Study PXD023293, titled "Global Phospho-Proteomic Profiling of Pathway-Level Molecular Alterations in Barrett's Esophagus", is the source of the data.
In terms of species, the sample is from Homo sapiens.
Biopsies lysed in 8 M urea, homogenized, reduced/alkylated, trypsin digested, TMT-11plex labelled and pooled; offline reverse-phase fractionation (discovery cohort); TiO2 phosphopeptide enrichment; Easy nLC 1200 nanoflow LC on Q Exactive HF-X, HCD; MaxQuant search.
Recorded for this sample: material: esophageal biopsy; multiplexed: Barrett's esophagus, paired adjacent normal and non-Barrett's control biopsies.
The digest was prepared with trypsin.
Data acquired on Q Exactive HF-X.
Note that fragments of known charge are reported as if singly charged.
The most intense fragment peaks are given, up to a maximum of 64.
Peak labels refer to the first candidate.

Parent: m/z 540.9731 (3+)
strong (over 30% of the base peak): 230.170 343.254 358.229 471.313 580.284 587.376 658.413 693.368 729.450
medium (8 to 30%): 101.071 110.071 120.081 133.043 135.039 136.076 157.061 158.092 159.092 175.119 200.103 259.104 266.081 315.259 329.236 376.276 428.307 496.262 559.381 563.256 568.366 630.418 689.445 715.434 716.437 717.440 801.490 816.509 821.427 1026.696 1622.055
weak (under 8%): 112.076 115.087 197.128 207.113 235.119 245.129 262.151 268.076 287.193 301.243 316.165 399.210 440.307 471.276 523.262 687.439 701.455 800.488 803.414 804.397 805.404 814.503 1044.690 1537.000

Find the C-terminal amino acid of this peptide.
R, that is, arginine.

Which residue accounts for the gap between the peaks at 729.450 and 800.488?
With a residue mass of 71.037, alanine (A) matches the gap of 71.038.

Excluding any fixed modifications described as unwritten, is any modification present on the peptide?
Yes; a TMT 6/10/11-plex tag on the N-terminus.

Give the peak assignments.
y1 +R 175.119, y4 +NSF 523.262, y5 +G 580.284, y6 +I 693.368, y7 +Q 821.427, b1 +[TMT6plex]-L 343.254, b2 +P 440.307, b3 +F 587.376, b4 +A 658.413, b5 +A 729.450, b6 +A 800.488, y1-17 158.092, y5-17 563.256, y7-18 803.414, y7-17 804.397, a1 315.259, a3 559.381, a4 630.418, a5 701.455, internal-AQ 200.103, internal-PF 245.129, internal-GNS 259.104, internal-PFA 316.165, imm Q 101.071, imm F 120.081, intact tag 230.170

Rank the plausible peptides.
[TMT6plex]-LPFAAAQIGNSFR
Posterior probability: 98%
Runners-up: none found

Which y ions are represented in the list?
y1, y4, y5, y6 and y7.